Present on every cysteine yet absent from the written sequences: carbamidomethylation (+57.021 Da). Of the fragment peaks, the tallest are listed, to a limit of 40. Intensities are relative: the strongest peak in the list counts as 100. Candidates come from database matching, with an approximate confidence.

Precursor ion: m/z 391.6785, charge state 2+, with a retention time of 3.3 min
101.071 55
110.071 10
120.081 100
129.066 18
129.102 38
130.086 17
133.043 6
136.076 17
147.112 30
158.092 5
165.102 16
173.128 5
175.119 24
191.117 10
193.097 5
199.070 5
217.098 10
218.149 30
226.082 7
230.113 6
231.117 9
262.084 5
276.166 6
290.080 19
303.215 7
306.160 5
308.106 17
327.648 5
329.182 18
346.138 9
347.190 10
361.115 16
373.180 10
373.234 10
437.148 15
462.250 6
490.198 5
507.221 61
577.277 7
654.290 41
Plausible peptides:
1. GAFCEAK (0.98)
Chemical formula: C33H51N9O11S; Calculated monoisotopic mass: 781.3429 Da; Matched intensity: 73%; Backbone bonds with an ion: 5 of 6; Residues whose order the peaks leave open: G1-A2
Assignments:
120.081: immonium F
507.221: y4
101.071: a2
654.290: y5
129.102: y1-H2O
147.112: y1
218.149: y2
290.080: internal CE
129.066: b2
329.182: y3-H2O
130.086: y1-NH3
308.106: internal FC
361.115: internal CEA
437.148: internal FCE
347.190: y3
133.043: immonium C(cam)
327.648: y5²⁺
490.198: y4-NH3
262.084: internal CE-CO

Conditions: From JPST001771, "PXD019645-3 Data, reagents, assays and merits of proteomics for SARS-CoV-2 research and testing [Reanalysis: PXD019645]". Sample conditions: material: cells. Digestion: trypsin. Data acquired on Orbitrap Fusion Lumos.